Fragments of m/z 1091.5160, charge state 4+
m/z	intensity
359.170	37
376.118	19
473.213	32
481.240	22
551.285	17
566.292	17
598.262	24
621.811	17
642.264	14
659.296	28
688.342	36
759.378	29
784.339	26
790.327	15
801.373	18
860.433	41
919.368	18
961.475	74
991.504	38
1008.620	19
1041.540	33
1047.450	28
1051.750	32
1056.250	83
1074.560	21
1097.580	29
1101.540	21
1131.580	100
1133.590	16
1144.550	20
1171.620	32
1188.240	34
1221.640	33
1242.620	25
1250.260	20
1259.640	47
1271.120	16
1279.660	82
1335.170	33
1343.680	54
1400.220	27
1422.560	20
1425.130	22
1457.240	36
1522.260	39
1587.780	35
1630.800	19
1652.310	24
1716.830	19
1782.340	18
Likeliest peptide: AAPFNNWMEGAMEDLQ(deam)DTFIVHTIEEIQGLTTAHEQFK
Posterior probability: 70%
Competing matches: AAPFNNWMEGAMEDLQDTFIVHTIEEIQGLTTAHEQFK isolated at M+1 (prob. 20%)
A deamidated peptide is hard to tell from a heavier isotope of the unmodified one.
Observed mass: 4362.035 Da
Labelled peaks for the leading candidate:
- 551.285: y4
- 688.342: y5
- 759.378: y6
- 860.433: y7
- 961.475: y8
- 481.240: y8 2+
- 1074.560: y9
- 1131.580: y10
- 566.292: y10 2+
- 1259.640: y11
- 1630.800: y14
- 991.504: y17 2+
- 1097.580: y19 2+
- 1221.640: y21 2+
- 1343.680: y23 2+
- 1400.220: y24 2+
- 1522.260: y26 2+
- 1587.780: y27 2+
- 1101.540: y29 3+
- 1144.550: y30 3+
- 1188.240: y31 3+
- 1250.260: y32 3+
- 801.373: b7
- 1242.620: y11-NH3
- 621.811: y11-NH3 2+
- 1335.170: y23-NH3 2+
- 598.262: b6-NH3
- 784.339: b7-NH3
- 359.170: internal PFN
- 376.118: internal MED
- 473.213: internal PFNN
- 659.296: internal PFNNW

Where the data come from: Sample species: Mus musculus. Sample conditions: material: brain. The peptides come from proteins digested with trypsin. Spectrometer: Q Exactive.